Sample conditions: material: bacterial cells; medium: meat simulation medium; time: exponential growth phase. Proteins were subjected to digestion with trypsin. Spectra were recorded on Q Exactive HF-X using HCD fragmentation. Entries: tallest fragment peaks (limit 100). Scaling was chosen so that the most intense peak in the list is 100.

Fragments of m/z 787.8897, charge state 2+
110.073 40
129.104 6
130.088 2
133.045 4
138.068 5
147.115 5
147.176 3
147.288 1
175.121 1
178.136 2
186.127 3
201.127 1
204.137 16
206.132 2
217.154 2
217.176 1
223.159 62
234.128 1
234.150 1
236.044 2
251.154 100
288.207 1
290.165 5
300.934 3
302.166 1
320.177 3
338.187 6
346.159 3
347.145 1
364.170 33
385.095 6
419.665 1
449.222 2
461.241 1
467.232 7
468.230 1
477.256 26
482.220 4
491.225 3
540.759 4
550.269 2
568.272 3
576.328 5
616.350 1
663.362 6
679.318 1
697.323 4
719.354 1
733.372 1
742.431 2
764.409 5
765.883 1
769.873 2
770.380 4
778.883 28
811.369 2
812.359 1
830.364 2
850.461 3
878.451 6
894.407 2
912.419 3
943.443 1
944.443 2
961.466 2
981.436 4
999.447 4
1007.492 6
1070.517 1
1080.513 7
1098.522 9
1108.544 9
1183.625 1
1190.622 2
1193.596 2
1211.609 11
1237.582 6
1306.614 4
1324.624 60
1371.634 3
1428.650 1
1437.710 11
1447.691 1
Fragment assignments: imm(H) at 110.073, y1-H2O at 129.104, y1-NH3 at 130.088, imm(C(cam)) at 133.045, y1 at 147.115, y2-H2O at 186.127, LS internal at 201.127, y2 at 204.137, a2 at 223.159, b2 at 251.154, b3-H2O at 320.177, b3 at 338.187, y3-H2O at 346.159, y3-NH3 at 347.145, y3 at 364.170, b4-H2O at 449.222, b4 at 467.232, y4 at 477.256, b9-H2O²⁺ at 491.225, b10-H2O²⁺ at 540.759, b5-H2O at 550.269, y5 at 576.328, y6 at 663.362, b6-H2O at 679.318, b6 at 697.323, y13²⁺ at 719.354, y7 at 764.409, precursor-H2O²⁺ at 778.883, b7 at 811.369, y8 at 878.451, b8-H2O at 894.407, b8 at 912.419, b9-H2O at 981.436, b9 at 999.447, y9 at 1007.492, b10-H2O at 1080.513, b10 at 1098.522, y10 at 1108.544, b11-H2O at 1193.596, b11 at 1211.609, y11 at 1237.582, y12-H2O at 1306.614, y12 at 1324.624, b12 at 1371.634, b13 at 1428.650, y13 at 1437.710
Interpretation: HLSETENTSVLC[+57.0215]GK (99%)
Modified residues: carbamidomethylation on C12 | Formula: C64H107N19O25S | Precursor error: +15.4 ppm | Share of listed intensity explained: 88% | Bonds covered: 13 of 13 | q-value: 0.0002 | Protein match: Beta-ketoacyl-[acyl-carrier-protein] synthase III (fabH, A0AAW8RF71) | Residues the ladder does not order: none